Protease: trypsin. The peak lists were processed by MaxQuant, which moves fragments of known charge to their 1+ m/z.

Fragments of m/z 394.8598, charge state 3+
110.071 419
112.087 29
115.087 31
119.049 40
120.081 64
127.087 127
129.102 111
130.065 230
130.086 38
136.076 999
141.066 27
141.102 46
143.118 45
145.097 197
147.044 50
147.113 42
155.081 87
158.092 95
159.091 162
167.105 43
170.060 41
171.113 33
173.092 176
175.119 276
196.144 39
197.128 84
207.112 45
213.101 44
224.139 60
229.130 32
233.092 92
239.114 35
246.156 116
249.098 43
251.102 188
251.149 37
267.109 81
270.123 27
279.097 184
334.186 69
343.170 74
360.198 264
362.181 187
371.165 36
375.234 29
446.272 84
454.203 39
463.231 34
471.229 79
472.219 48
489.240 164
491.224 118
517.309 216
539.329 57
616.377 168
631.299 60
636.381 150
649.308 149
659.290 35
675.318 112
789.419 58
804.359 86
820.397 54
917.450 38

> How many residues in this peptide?
It has 9 residues.

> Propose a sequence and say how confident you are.
QLHEWENAR
Reliability: 99%
Next best: nothing close

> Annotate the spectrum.
* 175.119 = y1
* 246.156 = y2
* 360.198 = y3
* 489.240 = y4
* 675.318 = y5
* 804.359 = y6
* 158.092 = y1-NH3
* 229.130 = y2-NH3
* 343.170 = y3-NH3
* 471.229 = y4-H2O
* 224.139 = b2-H2O
* 362.181 = b3-NH3
* 491.224 = b4-NH3
* 110.071 = imm(H)
* 112.087 = imm(R-NH3)
* 159.091 = imm(W)